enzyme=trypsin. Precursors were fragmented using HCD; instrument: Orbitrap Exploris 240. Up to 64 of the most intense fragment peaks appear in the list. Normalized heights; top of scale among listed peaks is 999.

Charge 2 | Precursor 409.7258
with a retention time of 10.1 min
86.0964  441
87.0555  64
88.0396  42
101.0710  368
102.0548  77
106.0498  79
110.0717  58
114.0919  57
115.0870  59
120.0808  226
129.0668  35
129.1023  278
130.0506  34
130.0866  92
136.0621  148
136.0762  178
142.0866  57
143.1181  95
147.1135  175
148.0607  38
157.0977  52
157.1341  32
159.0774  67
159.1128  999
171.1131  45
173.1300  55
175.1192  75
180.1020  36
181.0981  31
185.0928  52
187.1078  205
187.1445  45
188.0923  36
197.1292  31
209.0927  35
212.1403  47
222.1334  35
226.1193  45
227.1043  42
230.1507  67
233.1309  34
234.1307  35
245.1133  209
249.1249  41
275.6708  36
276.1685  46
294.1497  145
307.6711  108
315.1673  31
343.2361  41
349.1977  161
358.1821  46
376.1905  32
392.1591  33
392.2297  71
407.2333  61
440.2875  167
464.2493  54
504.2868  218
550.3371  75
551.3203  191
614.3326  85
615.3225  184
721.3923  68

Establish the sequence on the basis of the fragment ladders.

In neutral form, the 2+ precursor at m/z 409.7258 has a mass of 817.437 Da.

The y-ion series, read from the C-terminus, with a start of 19.018 (water plus a proton):
y1 147.1135: +128.0957 = K
y2 294.1497: +147.0362 = M(+15.99)
y3 407.2333: +113.0836 = L/I
y4 504.2868: +97.0535 = P
From the end of the y ladder to the whole peptide (MH+): 314.16 = a gap (could be K + W, or Q + W, in either order)

b ladder from the N-terminus, baseline proton = 1.007:
b2 187.1078: +186.1005 = a gap (could be S + V, in either order)
b3 315.1673: +128.0595 = Q

So far the sequence reads [gap 186.1005]QPLM(ox)K, with masses in place of the unread parts. L = Leu or Ile.

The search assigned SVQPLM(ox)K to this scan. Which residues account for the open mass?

186.1005 = SV (calculated 186.100)
Peptide mass: 817.437 Da (calculated).

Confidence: 0.99
Fragment matches: immonium L/I (86.0964); immonium Q (101.0710); y_1-H2O (129.1023); y_1-NH3 (130.0866); y_1 (147.1135); a_2 (159.1128); b_2 (187.1078); y_2-CH4SO (230.1507); y_2 (294.1497); b_3 (315.1673); y_3-CH4SO (343.2361); PLM(ox) internal (358.1821); y_3 (407.2333); y_4-CH4SO (440.2875); y_4 (504.2868); y_5-NH3 (615.3225)